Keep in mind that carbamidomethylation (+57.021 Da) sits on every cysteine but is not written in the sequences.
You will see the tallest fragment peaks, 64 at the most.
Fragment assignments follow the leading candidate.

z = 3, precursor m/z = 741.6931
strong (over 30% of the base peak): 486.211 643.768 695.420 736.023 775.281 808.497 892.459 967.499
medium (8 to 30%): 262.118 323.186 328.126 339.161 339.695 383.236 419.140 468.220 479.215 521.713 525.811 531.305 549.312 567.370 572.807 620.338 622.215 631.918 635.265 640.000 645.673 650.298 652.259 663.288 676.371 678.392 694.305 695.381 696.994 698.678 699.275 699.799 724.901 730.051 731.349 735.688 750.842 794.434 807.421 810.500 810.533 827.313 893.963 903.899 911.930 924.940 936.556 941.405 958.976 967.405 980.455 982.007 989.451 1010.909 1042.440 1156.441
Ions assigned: 383.236 [y_3 +HVK] | 567.370 [y_5 +AL] | 695.420 [y_6 +Q] | 808.497 [y_7 +L] | 936.556 [y_8 +Q] | 525.811 [y_9++ +N] | 676.371 [y_12++ +LGM] | 724.901 [y_13++ +P] | 893.963 [y_16++ +SNH] | 967.499 [y_17++ +F] | 698.678 [y_18+++ +C] | 775.281 [b_6] | 1042.440 [b_9 +PLG] | 521.713 [b_9++] | 989.451 [b_17++] | 678.392 [y_6-NH3] | 339.695 [y_6-NH3++] | 958.976 [y_17-NH3++] | 419.140 [b_3-H2O] | 967.405 [b_8-H2O] | 1156.441 [b_10-NH3] | 635.265 [b_11-H2O++] | 699.275 [b_12-H2O++] | 911.930 [b_16-H2O++] | 980.455 [b_17-H2O++] | 735.688 [p-H2O+++] | 736.023 [p-NH3+++]
Potential peptides:
1. ECFSNHPLGMNQLQALHVK, probability 0.99
Mods: only the fixed ones
Theoretical neutral mass: 2222.0725 Da
Error: -6.7 ppm
Share of listed intensity explained: 51%
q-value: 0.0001
Protein's organism: Homo sapiens
Order taken from the database: S4-H6, L8-G9, A15-L16, V18-K19

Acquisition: Taxon: Homo sapiens. The sample: strain: NCI-H295R; treatment: control IgG pull-down; extract: immunoprecipitation. Proteins were subjected to digestion with trypsin. Source instrument: Bruker Daltonics timsTOF series.